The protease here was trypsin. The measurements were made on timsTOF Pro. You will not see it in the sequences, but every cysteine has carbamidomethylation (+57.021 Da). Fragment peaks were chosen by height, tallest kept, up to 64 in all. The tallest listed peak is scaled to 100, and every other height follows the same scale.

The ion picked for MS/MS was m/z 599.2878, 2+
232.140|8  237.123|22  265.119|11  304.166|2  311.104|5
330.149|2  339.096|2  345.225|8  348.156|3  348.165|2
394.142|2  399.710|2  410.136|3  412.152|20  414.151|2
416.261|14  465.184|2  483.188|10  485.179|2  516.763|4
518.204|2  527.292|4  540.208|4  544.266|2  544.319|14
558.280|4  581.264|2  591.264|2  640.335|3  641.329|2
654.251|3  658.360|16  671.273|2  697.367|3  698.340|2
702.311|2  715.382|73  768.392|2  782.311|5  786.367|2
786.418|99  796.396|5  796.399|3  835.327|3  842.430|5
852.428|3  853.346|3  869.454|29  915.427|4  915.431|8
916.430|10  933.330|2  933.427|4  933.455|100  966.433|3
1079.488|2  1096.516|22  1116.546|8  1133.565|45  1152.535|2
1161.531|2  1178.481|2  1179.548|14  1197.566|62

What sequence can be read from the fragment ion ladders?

Precursor record: m/z 599.2878 | charge 2+ | neutral mass 1196.561 Da.

The y-ion series, read from the C-terminus, with a start of 19.018 (water plus a proton):
y2 232.140: +213.122 = possibly G + R, or N + V (order not shown)
y3 345.225: +113.085 = L/I
y4 416.261: +71.036 = A
y5 544.319: +128.058 = Q
y6 658.360: +114.041 = N
y7 715.382: +57.022 = G
y8 786.418: +71.036 = A
y9 933.455: +147.037 = M(+15.99)
y10 1096.516: +163.061 = Y
Remainder from the last y ion to MH+: 101.05 = T

With a proton (1.007) as the starting point, the b ladder from the N-terminus reads:
b2 265.119: +264.112 = possibly T + Y (order not shown)
b3 412.152: +147.033 = M(+15.99)
b4 483.188: +71.036 = A
b5 540.208: +57.020 = G
b6 654.251: +114.043 = N
b7 782.311: +128.060 = Q
b8 853.346: +71.035 = A
b9 966.433: +113.087 = L/I
Last b -> MH+ - H2O (whole peptide): 213.12 = possibly G + R, or N + V (order not shown)

Together the steps give TYM(ox)AGNQAL[gap 213.122], with each open stretch written as its mass. L stands for leucine or isoleucine, which have the same mass.

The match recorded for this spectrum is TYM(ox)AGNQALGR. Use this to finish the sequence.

The gap of 213.122 is GR, calculated 213.123.
The whole peptide comes to 1196.561 Da, against 1196.561 measured.

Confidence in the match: very strong, 99%
Peak assignments: y2 = 232.140, a2 = 237.123, b2 = 265.119, int(YM(ox)) = 311.104, y3 = 345.225, b3-CH4SO = 348.156, b3-H2O = 394.142, b3 = 412.152, y4 = 416.261, b4 = 483.188, y5-NH3 = 527.292, b5 = 540.208, y5 = 544.319, y6-NH3 = 641.329, b6 = 654.251, y6 = 658.360, y7 = 715.382, b7 = 782.311, y8 = 786.418, b8 = 853.346, y9-CH4SO = 869.454, y9-NH3 = 916.430, y9 = 933.455, b9 = 966.433, y10-NH3 = 1079.488, y10 = 1096.516, p = 1197.566